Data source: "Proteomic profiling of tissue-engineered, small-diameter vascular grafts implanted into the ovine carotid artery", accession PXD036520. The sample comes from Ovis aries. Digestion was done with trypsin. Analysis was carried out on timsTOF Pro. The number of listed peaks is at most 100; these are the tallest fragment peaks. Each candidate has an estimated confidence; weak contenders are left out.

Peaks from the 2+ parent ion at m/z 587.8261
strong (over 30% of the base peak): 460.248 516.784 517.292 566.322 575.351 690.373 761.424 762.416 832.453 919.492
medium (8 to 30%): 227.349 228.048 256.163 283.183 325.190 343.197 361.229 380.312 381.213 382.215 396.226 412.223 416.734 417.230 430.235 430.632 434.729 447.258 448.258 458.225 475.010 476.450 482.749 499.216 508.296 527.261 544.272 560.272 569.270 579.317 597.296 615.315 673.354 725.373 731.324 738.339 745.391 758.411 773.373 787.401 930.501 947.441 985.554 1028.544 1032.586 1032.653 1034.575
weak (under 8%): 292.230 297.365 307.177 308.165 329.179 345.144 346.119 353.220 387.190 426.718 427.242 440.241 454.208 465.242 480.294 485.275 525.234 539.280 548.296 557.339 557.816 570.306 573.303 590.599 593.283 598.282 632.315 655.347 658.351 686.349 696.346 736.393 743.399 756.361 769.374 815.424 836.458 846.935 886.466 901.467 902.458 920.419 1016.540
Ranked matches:
- [Carbamyl]-VLSAADKSNVK | 0.85
Modifications: carbamylation on the N-terminus; Elemental formula: C49H87N15O18; Calculated monoisotopic mass: 1173.6354 Da; Error: +2.0 ppm; Share of listed intensity explained: 49%; Cleavages seen: 10 of 10; Order taken from the database: none
Ion assignments: [(256.163, "b2"), (325.190, "b3-H2O"), (343.197, "b3"), (345.144, "internal SAAD"), (381.213, "y7^2"), (396.226, "b4-H2O"), (416.734, "y8^2"), (430.235, "y4-NH3"), (447.258, "y4"), (460.248, "y9^2"), (465.242, "b9^2"), (485.275, "b5"), (516.784, "y10^2"), (557.339, "y5-H2O"), (575.351, "y5"), (579.317, "prec-NH3^2"), (673.354, "y6-NH3"), (690.373, "y6"), (743.399, "y7-H2O"), (761.424, "y7"), (815.424, "b8"), (832.453, "y8"), (901.467, "y9-H2O"), (902.458, "y9-NH3"), (919.492, "y9"), (1028.544, "b10"), (1032.586, "y10")]